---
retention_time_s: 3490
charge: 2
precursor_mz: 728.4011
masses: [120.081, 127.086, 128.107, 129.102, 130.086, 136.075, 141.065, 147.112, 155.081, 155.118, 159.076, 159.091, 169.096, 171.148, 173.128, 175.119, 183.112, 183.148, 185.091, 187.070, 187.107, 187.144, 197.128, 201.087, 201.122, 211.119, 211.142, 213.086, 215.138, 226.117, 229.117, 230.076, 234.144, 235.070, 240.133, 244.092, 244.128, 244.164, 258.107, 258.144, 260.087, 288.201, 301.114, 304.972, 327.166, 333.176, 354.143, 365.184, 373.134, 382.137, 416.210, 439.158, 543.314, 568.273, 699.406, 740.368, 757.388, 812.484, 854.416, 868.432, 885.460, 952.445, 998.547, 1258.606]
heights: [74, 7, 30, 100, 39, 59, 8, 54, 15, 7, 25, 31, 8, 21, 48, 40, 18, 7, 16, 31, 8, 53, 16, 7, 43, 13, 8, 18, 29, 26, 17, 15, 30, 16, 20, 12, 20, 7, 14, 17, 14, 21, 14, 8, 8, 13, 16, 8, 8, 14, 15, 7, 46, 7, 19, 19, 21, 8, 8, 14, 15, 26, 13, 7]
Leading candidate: DKTLLQDVPLGEK
Probability correct: 99%
Could also be: none
Modified residues: none; Elemental formula: C64H110N16O22; Error: -7.1 ppm; Share of listed intensity explained: 28%; Protein: Lysine-specific histone demethylase 1B (Kdm1b, Q8CIG3); Protein positions: 506-518; Taxon: Mus musculus; Order not fixed by the main ion series: D1-K2, T3-L4, D7-V8, P9-L10, G11-E12
Peak labels:
* 129.102 = y_1-H2O
* 147.112 = y_1
* 543.314 = y_5
* 130.086 = y_1-NH3
* 226.117 = b_2-H2O
* 244.128 = b_2
* 699.406 = b_6
* 258.144 = y_2-H2O
* 885.460 = y_8
* 868.432 = y_8-NH3
* 333.176 = y_3
* 998.547 = y_9
* 327.166 = b_3-H2O

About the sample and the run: The sample is from Mus musculus. Enzyme used for proteolysis: trypsin. MS2 spectra: HCD, acquired on Q Exactive HF.